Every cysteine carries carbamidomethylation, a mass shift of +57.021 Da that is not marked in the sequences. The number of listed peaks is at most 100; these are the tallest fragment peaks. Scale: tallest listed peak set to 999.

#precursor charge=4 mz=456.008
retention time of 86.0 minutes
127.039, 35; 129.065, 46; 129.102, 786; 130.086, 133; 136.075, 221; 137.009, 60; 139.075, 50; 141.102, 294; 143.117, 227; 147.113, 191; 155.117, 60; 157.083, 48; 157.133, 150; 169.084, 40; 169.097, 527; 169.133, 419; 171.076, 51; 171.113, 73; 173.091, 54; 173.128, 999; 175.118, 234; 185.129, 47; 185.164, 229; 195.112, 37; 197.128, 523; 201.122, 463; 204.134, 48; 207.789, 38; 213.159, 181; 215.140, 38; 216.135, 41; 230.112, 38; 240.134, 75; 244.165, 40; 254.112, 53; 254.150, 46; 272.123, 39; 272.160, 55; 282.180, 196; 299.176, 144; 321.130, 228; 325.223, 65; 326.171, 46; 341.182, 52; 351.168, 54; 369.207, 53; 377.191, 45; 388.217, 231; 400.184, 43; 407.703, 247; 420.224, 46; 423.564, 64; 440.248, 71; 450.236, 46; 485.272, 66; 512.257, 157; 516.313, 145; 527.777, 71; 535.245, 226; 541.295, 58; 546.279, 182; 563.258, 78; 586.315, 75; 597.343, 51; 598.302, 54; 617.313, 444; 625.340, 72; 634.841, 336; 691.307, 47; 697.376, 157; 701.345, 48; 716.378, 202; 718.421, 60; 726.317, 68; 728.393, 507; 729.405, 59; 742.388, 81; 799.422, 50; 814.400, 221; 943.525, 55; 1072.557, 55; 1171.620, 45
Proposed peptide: SLAPALPVESKPDKPSGK, probability 99%
Elemental formula: C81H137N21O26 | Calculated mass: 1820.0044 Da | Bonds covered: 13 of 17 | Order not shown by the fragments: S1-L2, S10-K11, P12-D13, P15-S16
Annotation:
129.102 → y(1)-H2O
130.086 → y(1)-NH3
147.113 → y(1)
173.128 → a(2)
201.122 → b(2)
204.134 → y(2)
240.134 → internal APA
244.165 → a(3)
254.150 → b(3)-H2O
272.160 → b(3)
282.180 → internal LAP
326.171 → internal PVE
341.182 → internal KPD
369.207 → b(4)
388.217 → y(4)
423.564 → y(12)(3+)
440.248 → b(5)
516.313 → y(5)
527.777 → y(10)-H2O(2+)
541.295 → internal PVESK
586.315 → y(11)(2+)
634.841 → y(12)(2+)
728.393 → y(7)
943.525 → y(9)
1072.557 → y(10)
1171.620 → y(11)

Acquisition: Organisms in this study: Macaca mulatta and Rattus norvegicus. Sample details: material: dorsolateral prefrontal cortex; time: 19.5 years of age; age group: aged, low tau phosphorylation; extract: heat-stable fraction, total lysate (unenriched). The enzyme used for digestion was trypsin. Instrument | Q Exactive.